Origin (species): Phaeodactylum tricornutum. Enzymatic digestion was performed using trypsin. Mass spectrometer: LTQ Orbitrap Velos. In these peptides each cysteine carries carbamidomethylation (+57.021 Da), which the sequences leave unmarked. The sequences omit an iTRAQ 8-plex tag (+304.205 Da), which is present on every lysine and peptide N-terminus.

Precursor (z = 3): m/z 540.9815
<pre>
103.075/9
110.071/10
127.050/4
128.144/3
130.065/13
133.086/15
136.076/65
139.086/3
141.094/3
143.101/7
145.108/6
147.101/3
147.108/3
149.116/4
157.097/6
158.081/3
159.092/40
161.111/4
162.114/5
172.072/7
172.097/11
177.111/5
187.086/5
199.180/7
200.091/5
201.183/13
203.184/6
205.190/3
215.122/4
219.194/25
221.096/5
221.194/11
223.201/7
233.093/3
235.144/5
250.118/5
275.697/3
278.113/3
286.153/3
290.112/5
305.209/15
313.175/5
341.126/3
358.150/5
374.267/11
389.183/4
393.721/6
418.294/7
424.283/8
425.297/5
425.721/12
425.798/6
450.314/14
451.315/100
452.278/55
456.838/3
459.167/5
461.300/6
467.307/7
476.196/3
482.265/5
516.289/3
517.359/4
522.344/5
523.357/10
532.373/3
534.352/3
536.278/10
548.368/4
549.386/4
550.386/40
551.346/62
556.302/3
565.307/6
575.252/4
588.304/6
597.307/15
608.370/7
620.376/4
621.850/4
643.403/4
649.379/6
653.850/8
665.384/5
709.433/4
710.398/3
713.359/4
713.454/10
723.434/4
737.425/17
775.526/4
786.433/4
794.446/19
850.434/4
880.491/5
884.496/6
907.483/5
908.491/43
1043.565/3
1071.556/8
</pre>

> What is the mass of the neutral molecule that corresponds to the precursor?
Taking the proton mass 1.00728 off the m/z and then multiplying by 3 gives 1619.923 Da.

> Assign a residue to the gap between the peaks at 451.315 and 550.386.
Taking the difference yields 99.071, in agreement with valine (V), residue mass 99.068.

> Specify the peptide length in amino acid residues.
Length: 8 residues.

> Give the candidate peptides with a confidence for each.
FVWGNYVK
Certainty: 99%
Close rivals: none close

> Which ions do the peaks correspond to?
136.076 [imm. Y], 159.092 [imm. W], 172.072 [int GN], 250.118 [int NY-CO], 275.697 [y2^2], 278.113 [int NY], 286.153 [int VW], 305.209 [tag ion], 358.150 [int WGN], 424.283 [a1], 451.315 [y1], 452.278 [b1], 523.357 [a2], 532.373 [y2-H2O], 550.386 [y2], 551.346 [b2], 709.433 [a3], 713.454 [y3], 737.425 [b3], 794.446 [b4], 880.491 [a5], 908.491 [b5], 1071.556 [b6]

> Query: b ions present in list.
b1, b2, b3, b4, b5 and b6.

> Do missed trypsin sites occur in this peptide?
It has none.